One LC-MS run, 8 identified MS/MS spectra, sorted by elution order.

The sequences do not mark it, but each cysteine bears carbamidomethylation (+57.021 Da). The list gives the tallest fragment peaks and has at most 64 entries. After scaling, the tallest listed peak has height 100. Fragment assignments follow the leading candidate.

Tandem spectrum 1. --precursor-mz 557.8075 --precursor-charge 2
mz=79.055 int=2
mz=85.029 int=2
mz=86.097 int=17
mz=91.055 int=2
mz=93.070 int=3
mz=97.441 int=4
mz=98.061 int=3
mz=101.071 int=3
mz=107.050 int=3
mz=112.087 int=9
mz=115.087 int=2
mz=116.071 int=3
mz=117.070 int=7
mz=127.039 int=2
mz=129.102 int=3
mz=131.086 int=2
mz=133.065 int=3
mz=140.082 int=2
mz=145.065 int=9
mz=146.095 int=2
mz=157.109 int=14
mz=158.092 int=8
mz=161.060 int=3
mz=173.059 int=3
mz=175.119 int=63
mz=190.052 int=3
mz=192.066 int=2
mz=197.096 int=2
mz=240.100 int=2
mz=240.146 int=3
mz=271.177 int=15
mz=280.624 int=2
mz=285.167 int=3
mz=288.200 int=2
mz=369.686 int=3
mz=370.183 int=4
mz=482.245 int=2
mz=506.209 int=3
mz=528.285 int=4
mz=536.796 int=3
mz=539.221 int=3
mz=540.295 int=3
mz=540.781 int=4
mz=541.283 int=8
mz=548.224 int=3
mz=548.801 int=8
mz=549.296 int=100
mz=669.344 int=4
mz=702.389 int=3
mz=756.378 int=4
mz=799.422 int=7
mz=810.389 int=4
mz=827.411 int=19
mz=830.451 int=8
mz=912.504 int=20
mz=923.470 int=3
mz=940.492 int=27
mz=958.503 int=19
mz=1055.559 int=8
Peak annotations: 175.119 y1 +R, 288.200 y2 +L, 702.389 y6, 830.451 y7 +Q, 958.503 y8 +Q, 285.167 b2 +RQ, 541.283 b4 +QQ, 669.344 b5 +Q, 756.378 b6 +S, 827.411 b7 +A, 940.492 b8 +L, 157.109 y1-H2O, 158.092 y1-NH3, 271.177 y2-NH3, 369.686 b6-H2O^2, 370.183 b6-NH3^2, 810.389 b7-NH3, 923.470 b8-NH3, 799.422 a7, 912.504 a8, 548.801 p-H2O^2, 549.296 p-NH3^2, 86.097 imm. L/I, 101.071 imm. Q, 112.087 imm. R-NH3
Proposed peptides:
1) RQQQQSALR (0.99)
PTMs: none
Calculated mass: 1113.6003 Da
Backbone bonds with an ion: 8 of 8
From protein: Myosin-14 (Myh14, Q6URW6)
Precursor neutral mass: 1113.600 Da

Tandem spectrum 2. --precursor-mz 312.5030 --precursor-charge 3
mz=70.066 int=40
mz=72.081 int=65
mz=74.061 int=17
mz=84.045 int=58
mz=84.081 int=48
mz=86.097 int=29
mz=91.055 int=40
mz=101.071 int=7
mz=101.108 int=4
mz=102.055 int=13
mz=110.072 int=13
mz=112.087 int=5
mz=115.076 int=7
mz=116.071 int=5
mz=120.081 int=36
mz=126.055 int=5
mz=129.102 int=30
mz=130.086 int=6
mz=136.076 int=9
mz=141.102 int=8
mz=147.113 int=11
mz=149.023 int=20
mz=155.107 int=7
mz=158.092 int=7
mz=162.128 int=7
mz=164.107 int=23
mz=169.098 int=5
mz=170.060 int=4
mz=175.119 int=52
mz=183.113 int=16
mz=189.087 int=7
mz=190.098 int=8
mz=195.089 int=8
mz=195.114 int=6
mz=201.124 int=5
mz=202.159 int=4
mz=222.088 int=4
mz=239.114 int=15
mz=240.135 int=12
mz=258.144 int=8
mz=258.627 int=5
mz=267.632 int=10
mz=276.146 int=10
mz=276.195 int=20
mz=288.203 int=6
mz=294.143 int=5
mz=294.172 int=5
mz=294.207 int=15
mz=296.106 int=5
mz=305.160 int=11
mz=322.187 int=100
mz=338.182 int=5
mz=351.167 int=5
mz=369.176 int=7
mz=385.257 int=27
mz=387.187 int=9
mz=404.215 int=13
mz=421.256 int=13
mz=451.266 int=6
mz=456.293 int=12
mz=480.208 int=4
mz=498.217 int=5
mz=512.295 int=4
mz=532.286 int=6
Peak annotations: 175.119 y1 +R, 322.187 y2 +F, 421.256 y3 +V, 258.144 b2 +KE, 387.187 b3 +E, 158.092 y1-NH3, 305.160 y2-NH3, 532.286 y4-NH3, 240.135 b2-H2O, 369.176 b3-H2O, 498.217 b4-NH3, 101.108 a1, 72.081 imm. V, 84.045 imm. E-H2O, 84.081 imm. K-NH3, 101.071 imm. Q, 102.055 imm. E, 112.087 imm. R-NH3, 120.081 imm. F
Proposed peptides:
1) KEEQVFR (0.99)
PTMs: none
Calculated mass: 934.4872 Da
Backbone bonds with an ion: 5 of 6
From protein: Unconventional myosin-Va (Myo5a, Q99104)
Precursor neutral mass: 934.487 Da

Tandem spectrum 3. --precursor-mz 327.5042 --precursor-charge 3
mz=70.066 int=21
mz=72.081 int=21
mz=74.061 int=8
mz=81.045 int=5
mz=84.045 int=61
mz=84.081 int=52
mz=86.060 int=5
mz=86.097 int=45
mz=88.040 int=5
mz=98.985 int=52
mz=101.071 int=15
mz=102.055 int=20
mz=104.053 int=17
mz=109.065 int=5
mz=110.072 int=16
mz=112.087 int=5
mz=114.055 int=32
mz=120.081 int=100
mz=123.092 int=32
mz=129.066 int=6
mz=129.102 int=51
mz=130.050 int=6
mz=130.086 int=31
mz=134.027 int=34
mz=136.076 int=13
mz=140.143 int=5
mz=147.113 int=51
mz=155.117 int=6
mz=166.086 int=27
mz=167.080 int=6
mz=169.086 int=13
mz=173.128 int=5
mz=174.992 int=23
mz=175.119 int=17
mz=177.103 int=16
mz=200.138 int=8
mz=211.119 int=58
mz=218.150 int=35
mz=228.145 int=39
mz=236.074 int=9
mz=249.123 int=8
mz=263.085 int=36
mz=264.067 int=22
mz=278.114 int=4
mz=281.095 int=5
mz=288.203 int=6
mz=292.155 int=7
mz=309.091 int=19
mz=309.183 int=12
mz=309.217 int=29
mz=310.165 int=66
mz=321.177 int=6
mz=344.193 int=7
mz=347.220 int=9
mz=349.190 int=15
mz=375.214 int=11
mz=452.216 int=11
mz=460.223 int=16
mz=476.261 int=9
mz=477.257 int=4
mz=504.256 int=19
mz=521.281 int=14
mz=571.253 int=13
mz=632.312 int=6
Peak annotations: 147.113 y1 +K, 74.061 y1^2, 218.150 y2 +A, 349.190 y3 +M, 228.145 b2 +AR, 375.214 b3 +F, 504.256 b4 +E, 632.312 b5 +Q, 129.102 y1-H2O, 130.086 y1-NH3, 200.138 y2-H2O, 460.223 y4-NH3, 211.119 b2-NH3, 347.220 a3, 476.261 a4, 84.045 imm. E-H2O, 84.081 imm. K-NH3, 101.071 imm. Q, 102.055 imm. E, 104.053 imm. M, 112.087 imm. R-NH3, 120.081 imm. F
Proposed peptides:
1) ARFEQMAK (0.99)
PTMs: none
Calculated mass: 979.4909 Da
Backbone bonds with an ion: 6 of 7
From protein: Nexilin (Nexn, Q7TPW1)
Precursor neutral mass: 979.491 Da

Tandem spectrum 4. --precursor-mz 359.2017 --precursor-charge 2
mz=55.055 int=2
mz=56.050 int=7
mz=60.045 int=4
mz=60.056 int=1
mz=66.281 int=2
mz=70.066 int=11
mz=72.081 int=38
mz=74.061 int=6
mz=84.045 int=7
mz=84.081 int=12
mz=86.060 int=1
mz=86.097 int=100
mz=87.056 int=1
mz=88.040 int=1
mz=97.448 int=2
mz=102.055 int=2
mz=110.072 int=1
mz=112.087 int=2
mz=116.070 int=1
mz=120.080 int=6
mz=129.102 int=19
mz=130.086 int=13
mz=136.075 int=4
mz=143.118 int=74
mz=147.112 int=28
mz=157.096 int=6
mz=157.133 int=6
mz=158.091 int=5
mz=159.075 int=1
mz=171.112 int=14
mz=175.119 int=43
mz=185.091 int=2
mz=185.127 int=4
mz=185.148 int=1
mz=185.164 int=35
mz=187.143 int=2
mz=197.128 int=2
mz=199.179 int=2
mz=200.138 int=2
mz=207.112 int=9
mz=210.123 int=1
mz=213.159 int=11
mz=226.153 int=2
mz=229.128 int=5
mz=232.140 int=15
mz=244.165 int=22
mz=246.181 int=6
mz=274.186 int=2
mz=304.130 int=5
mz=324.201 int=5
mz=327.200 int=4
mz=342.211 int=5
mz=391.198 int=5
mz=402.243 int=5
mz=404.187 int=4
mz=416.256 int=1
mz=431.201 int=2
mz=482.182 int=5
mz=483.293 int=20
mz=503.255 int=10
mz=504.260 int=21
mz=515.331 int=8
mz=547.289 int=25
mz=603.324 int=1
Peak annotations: 147.112 y1 +K, 244.165 y2 +P, 391.198 y3 +M(ox), 547.289 y5 +GV, 171.112 b2 +GL, 327.200 b4 +GV, 129.102 y1-H2O, 130.086 y1-NH3, 226.153 y2-H2O, 483.293 y5-CH4SO, 210.123 b3-H2O, 143.118 a2, 200.138 a3, 157.096 int(GV), 304.130 int(GVM(ox)), 70.066 imm. P, 72.081 imm. V, 84.081 imm. K-NH3, 86.097 imm. L/I
Proposed peptides:
1) GLGVM(ox)PK (0.90)
PTMs: oxidation on M5
Calculated mass: 716.3891 Da
Backbone bonds with an ion: 4 of 6
From protein: Coronin-2B (Coro2b, Q8BH44)
Precursor neutral mass: 716.389 Da

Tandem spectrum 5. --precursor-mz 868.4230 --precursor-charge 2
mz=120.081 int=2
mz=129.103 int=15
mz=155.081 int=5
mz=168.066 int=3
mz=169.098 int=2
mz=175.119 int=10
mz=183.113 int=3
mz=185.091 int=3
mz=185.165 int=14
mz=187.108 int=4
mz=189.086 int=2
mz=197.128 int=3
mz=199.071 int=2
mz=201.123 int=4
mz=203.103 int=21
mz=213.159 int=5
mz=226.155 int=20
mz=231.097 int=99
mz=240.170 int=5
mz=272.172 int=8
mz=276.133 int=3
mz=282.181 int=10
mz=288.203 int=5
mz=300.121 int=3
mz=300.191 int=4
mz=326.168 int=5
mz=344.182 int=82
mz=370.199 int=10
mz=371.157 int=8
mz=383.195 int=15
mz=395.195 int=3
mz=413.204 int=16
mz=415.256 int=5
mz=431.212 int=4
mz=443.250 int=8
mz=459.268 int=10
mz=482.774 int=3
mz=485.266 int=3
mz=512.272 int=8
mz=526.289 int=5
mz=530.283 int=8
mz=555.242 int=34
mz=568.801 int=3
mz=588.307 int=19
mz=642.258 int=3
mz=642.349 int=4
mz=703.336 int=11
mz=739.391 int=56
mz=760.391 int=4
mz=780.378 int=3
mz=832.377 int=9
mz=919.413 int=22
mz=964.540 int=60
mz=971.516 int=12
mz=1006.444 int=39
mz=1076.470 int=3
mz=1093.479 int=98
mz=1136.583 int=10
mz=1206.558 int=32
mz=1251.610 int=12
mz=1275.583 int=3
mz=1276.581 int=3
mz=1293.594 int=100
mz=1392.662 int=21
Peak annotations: 175.119 y1 +R, 288.203 y2 +L, 459.268 y4 +GN, 588.307 y5 +E, 703.336 y6 +D, 832.377 y7 +E, 919.413 y8 +S, 1006.444 y9 +S, 1093.479 y10 +S, 1206.558 y11 +I, 1293.594 y12 +S, 1392.662 y13 +V, 231.097 b2 +TE, 344.182 b3 +L, 443.250 b4 +V, 530.283 b5 +S, 1275.583 y12-H2O, 326.168 b3-H2O, 512.272 b5-H2O, 203.103 a2, 415.256 a4, 169.098 int(VS-H2O), 183.113 int(SI-H2O), 185.165 int(LV-CO), 187.108 int(VS), 201.123 int(SI), 213.159 int(LV), 282.181 int(LVS-H2O), 300.191 int(LVS), 1276.581 y12-H2O M+1
Proposed peptides:
1) TELVSISSSEDEGNLR (0.99)
PTMs: none
Calculated mass: 1734.8272 Da
Backbone bonds with an ion: 13 of 15
From protein: Microtubule-actin cross-linking factor 1, isoforms 1/2/3/4 (Macf1, Q9QXZ0)
Precursor neutral mass: 1734.831 Da

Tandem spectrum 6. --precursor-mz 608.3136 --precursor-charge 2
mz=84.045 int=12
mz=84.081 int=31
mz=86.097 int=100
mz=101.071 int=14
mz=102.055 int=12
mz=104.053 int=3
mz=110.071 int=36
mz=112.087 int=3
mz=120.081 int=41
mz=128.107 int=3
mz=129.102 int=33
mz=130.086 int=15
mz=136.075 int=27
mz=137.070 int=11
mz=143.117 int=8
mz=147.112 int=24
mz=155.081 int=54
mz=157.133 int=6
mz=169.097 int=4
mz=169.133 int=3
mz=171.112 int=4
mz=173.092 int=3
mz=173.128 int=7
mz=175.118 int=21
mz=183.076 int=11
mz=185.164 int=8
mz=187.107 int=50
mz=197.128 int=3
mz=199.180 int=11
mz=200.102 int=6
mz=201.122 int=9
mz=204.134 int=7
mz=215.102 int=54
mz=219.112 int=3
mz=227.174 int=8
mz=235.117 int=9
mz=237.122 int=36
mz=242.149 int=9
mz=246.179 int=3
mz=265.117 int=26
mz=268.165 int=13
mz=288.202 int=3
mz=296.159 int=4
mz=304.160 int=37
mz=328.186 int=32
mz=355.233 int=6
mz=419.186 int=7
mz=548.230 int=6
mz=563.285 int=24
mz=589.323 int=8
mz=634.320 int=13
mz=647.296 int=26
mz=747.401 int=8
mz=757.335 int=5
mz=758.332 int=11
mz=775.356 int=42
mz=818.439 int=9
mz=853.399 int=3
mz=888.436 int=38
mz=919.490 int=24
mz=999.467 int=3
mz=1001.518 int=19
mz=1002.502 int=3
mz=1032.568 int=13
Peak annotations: 175.118 y1 +R, 304.160 y2 +E, 419.186 y3 +D, 548.230 y4 +E, 647.296 y5 +V, 775.356 y6 +Q, 888.436 y7 +L, 1001.518 y8 +L, 215.102 b2 +DV, 328.186 b3 +L, 758.332 y6-NH3, 187.107 a2, 199.180 int(LL-CO), 227.174 int(LL), 242.149 int(LQ), 355.233 int(LLQ), 84.045 imm. E-H2O, 86.097 imm. L/I, 101.071 imm. Q, 102.055 imm. E, 112.087 imm. R-NH3
Proposed peptides:
1) DVLLQVEDER (0.99)
PTMs: none
Calculated mass: 1214.6143 Da
Backbone bonds with an ion: 8 of 9
From protein: Myosin-9 (Myh9, Q8VDD5)
Precursor neutral mass: 1214.613 Da

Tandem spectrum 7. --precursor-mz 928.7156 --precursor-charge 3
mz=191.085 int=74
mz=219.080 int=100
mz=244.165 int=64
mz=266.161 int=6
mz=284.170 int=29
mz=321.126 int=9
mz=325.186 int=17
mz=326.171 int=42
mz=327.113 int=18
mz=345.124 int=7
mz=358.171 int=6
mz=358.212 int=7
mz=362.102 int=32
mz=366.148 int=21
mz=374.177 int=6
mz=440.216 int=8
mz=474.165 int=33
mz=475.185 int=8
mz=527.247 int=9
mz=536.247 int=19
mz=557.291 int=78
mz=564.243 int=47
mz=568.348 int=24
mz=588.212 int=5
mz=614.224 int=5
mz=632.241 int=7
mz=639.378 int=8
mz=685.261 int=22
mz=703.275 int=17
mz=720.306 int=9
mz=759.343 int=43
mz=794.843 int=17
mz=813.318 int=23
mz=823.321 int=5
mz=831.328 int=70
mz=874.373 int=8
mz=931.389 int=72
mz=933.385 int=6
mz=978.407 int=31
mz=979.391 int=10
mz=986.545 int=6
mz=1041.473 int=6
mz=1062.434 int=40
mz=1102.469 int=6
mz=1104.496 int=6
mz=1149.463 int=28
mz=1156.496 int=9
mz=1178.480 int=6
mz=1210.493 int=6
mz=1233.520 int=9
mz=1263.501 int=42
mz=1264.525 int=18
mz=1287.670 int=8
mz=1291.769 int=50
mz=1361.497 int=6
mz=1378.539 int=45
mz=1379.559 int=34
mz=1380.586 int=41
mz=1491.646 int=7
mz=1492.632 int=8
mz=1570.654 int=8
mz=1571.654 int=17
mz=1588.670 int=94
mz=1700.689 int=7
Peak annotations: 284.170 y2 +HK, 557.291 y4 +CL, 759.343 y6 +SD, 874.373 y7 +D, 931.389 y8 +G, 1062.434 y9 +M, 1149.463 y10 +S, 1263.501 y11 +N, 1378.539 y12 +D, 1491.646 y13 +L, 1588.670 y14 +P, 794.843 y14^2, 219.080 b2 +SM, 366.148 b3 +F, 266.161 y2-H2O, 1361.497 y12-NH3, 1570.654 y14-H2O, 1571.654 y14-NH3, 1178.480 b11-H2O, 191.085 a2, 326.171 int(PLD), 327.113 int(PSC-H2O), 345.124 int(PSC), 358.171 int(GTAQ), 440.216 int(PLDN), 474.165 int(PSCE), 527.247 int(PLDNS)
Proposed peptides:
1) SMFPSCEGTAQPLDNSMGDSDCLHK (0.99)
PTMs: only the fixed ones
Calculated mass: 2783.1295 Da
Backbone bonds with an ion: 13 of 24
From protein: Cannabinoid receptor 1 (Cnr1, P47746)
Precursor neutral mass: 2783.125 Da

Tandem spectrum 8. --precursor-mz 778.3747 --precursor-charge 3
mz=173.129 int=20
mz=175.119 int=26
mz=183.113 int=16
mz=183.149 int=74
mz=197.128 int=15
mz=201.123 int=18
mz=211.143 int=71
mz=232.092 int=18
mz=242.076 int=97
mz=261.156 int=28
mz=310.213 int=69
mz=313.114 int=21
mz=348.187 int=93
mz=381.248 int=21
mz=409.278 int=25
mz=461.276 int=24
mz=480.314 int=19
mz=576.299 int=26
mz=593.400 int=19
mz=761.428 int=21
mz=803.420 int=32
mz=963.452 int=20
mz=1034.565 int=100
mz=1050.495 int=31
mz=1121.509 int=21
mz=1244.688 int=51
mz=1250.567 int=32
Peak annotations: 261.156 y2 +NK, 348.187 y3 +S, 461.276 y4 +I, 576.299 y5 +D, 803.420 y7 +NL, 963.452 y8 +C, 1050.495 y9 +S, 1121.509 y10 +A, 1250.567 y11 +E, 242.076 b3-H2O, 313.114 b4-H2O, 232.092 a3, 173.129 int(IS-CO), 183.113 int(IS-H2O), 183.149 int(PI-CO), 201.123 int(IS), 211.143 int(PI), 310.213 int(PIV), 381.248 int(APIV), 409.278 int(PIVV), 593.400 int(PIVVAL)
Proposed peptides:
1) DGSAPIVVALCEASCNLDISNK (0.90)
PTMs: only the fixed ones
Calculated mass: 2332.1039 Da
Backbone bonds with an ion: 9 of 21
From protein: Death-associated protein kinase 1 (Dapk1, Q80YE7)
Precursor neutral mass: 2332.102 Da

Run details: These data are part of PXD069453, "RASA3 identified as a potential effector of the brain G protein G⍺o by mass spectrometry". The material is from Mus musculus. The study asks whether activated Gαo directly binds effector proteins in the brain. Gαo complexes were immunopurified from mouse brain lysates pretreated with GDP or GTPγS, with control IgG immunoprecipitations as negative controls, in triplicate, and analysed by LC-MS/MS to find proteins enriched with active Gαo. Peptides were produced with trypsin as the protease. Instrument used: Q Exactive Plus.